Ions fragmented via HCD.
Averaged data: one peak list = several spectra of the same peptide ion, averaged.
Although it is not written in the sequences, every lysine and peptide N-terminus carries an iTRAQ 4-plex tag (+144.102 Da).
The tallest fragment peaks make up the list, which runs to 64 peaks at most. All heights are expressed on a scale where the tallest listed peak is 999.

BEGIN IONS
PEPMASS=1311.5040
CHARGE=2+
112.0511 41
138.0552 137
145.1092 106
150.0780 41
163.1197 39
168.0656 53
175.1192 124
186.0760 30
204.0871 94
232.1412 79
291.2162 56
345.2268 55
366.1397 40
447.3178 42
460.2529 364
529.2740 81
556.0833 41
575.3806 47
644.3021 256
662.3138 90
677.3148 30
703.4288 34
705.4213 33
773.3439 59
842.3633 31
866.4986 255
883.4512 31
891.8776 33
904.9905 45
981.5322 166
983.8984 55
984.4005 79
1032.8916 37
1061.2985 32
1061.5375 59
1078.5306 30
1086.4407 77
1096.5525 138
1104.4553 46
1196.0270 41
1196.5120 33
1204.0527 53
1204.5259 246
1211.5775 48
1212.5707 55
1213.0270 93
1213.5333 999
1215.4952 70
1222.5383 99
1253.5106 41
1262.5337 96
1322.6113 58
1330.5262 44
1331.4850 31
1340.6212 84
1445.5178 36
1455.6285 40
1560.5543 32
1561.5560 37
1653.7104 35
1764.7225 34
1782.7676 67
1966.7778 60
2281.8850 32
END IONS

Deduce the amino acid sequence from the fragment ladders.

The neutral mass is 2620.993 Da for the 2+ precursor at m/z 1311.5040.

Starting from water plus a proton (19.018), the y series reads from the C-terminus:
y1 175.1192: +156.1014 = R
y2 447.3178: +272.1986 = K(+144.10)
y3 575.3806: +128.0628 = Q
y4 703.4288: +128.0482 = Q
y5 866.4986: +163.0698 = Y
y6 981.5322: +115.0336 = D
y7 1096.5525: +115.0203 = D
y8 1211.5775: +115.0250 = D
y9 1340.6212: +129.0437 = E
From: last y ion; to: whole peptide (MH+); difference: 1281.38 = residues not identified by this step

From a start of one proton (1.007), the b ions read from the N-terminal end:
b1 232.1412: +231.1339 = S with the terminal +144.10
b2 345.2268: +113.0856 = L/I
b3 460.2529: +115.0261 = D

b 460.2529 plus y 1340.6212 differs from the neutral mass plus two protons by 822.13 = residues not identified by this step

The steps fix SLD[822.13 Da]EDDDYQQKR, where a mass stands for residues that they leave open. L = Leu or Ile.

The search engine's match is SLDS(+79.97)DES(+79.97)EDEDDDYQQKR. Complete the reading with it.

The gap of 822.13 is S(+79.97)DES(+79.97)ED, calculated 822.136.
The peptide's calculated mass is 2620.993 Da.

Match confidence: 99%
Assigned peaks:
145.1092 → cleaved tag
175.1192 → y1
232.1412 → b1
345.2268 → b2
447.3178 → y2
460.2529 → b3
529.2740 → b4-H3PO4
575.3806 → y3
644.3021 → b5-H3PO4
703.4288 → y4
773.3439 → b6-H3PO4
866.4986 → y5
891.8776 → y13-H3PO4^2+
981.5322 → y6
1032.8916 → y15-H3PO4^2+
1078.5306 → y7-H2O
1096.5525 → y7
1211.5775 → y8
1212.5707 → y8 M+1
1262.5337 → p-H3PO4^2+
1322.6113 → y9-H2O
1340.6212 → y9
1653.7104 → y12-H3PO4
1782.7676 → y13-H3PO4